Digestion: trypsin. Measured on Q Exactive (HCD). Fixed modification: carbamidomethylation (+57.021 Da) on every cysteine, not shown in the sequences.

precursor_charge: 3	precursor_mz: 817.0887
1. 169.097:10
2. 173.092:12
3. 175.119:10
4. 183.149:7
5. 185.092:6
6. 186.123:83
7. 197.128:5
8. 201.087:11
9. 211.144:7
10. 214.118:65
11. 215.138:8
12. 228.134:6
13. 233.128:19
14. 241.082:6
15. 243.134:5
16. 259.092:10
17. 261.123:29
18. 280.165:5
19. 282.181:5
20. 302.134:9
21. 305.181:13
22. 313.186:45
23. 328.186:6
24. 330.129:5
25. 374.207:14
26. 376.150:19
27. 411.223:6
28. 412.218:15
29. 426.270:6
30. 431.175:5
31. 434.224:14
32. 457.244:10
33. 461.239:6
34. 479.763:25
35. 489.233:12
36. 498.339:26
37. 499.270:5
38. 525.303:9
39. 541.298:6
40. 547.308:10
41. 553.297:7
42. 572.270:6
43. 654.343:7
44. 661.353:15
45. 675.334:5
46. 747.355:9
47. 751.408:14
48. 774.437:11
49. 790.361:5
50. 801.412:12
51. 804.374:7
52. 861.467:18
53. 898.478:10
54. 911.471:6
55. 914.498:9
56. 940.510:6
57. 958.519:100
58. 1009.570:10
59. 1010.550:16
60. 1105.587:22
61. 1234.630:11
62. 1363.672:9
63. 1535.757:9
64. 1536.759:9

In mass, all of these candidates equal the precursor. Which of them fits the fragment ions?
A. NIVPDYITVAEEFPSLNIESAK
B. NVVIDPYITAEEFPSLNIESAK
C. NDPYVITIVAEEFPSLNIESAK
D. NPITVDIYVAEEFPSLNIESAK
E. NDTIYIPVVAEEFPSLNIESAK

Result: B, NVVIDPYITAEEFPSLNIESAK.

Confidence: 99%
Peak assignments:
- 173.092: internal TA
- 185.092: internal PS
- 186.123: a2
- 197.128: internal IT-H2O
- 201.087: internal AE
- 214.118: b2
- 215.138: internal IT
- 228.134: internal LN
- 233.128: internal PY-CO
- 241.082: internal EE-H2O
- 243.134: internal IE
- 259.092: internal EE
- 261.123: internal PY
- 302.134: internal TAE
- 305.181: y3
- 313.186: b3
- 328.186: internal VID
- 330.129: internal AEE
- 374.207: internal PYI
- 376.150: internal DPY
- 412.218: internal PSLN
- 426.270: b4
- 431.175: internal TAEE
- 434.224: y4
- 479.763: y9++
- 489.233: internal IDPY
- 525.303: internal PSLNI
- 541.298: b5
- 547.308: y5
- 553.297: y10++
- 654.343: internal PSLNIE
- 661.353: y6
- 675.334: internal PYITAE
- 774.437: y7
- 801.412: b7
- 861.467: y8
- 914.498: b8
- 940.510: y9-H2O
- 958.519: y9
- 1105.587: y10
- 1234.630: y11
- 1363.672: y12
- 1535.757: y14
- 1536.759: y14 isotope